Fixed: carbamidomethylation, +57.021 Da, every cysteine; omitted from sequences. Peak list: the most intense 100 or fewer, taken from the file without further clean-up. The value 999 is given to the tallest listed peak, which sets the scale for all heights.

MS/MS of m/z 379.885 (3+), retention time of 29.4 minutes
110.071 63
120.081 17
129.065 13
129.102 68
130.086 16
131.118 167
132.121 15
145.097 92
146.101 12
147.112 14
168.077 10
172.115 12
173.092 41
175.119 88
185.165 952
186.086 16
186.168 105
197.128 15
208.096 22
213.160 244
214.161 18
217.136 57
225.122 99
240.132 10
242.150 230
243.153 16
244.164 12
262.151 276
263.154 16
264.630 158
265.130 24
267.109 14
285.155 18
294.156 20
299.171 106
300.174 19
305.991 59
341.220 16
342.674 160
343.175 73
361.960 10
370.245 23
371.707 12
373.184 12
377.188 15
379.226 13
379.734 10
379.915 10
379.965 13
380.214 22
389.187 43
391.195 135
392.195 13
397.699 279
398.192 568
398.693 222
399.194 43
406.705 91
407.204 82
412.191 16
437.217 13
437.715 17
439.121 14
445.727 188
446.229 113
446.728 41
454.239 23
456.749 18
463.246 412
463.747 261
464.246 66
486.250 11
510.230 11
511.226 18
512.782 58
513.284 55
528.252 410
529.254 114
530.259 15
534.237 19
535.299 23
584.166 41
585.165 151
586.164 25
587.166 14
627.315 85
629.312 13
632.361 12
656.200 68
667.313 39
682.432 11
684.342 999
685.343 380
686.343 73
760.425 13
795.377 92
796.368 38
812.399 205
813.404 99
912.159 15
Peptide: LVLQGVHESR (99%)
Source protein: Proline-rich protein 5 (PRR5, P85299); Species: Homo sapiens; Observed mass: 1136.633 Da
Fragment assignments:
ion	m/z
imm. H	110.071
y1	175.119
a2	185.165
int QG	186.086
a2 isotope	186.168
b2	213.160
b2 isotope	214.161
int LQ	242.150
int LQ isotope	243.153
y2	262.151
y2 isotope	263.154
y4^2+	264.630
y4^2+ isotope	265.130
int HE	267.109
int QGV	285.155
int GVH	294.156
int LQG	299.171
int LQG isotope	300.174
int VLQ	341.220
y6^2+	342.674
y6^2+ isotope	343.175
y3-H2O	373.184
y3	391.195
y3 isotope	392.195
y7-H2O^2+	397.699
y7-NH3^2+	398.192
y7-NH3^2+ isotope	398.693
y7-NH3^2+ 2nd isotope	399.194
y7^2+	406.705
y7^2+ isotope	407.204
y8-H2O^2+	454.239
y8^2+	463.246
y8^2+ isotope	463.747
y8^2+ 2nd isotope	464.246
y4-NH3	511.226
y9^2+	512.782
y9^2+ isotope	513.284
y4	528.252
y4 isotope	529.254
y4 2nd isotope	530.259
y5	627.315
y6-NH3	667.313
y6	684.342
y6 isotope	685.343
y6 2nd isotope	686.343
y7-NH3	795.377
y7	812.399
y7 isotope	813.404

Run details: This sample is of Homo sapiens origin. Fragmentation by HCD.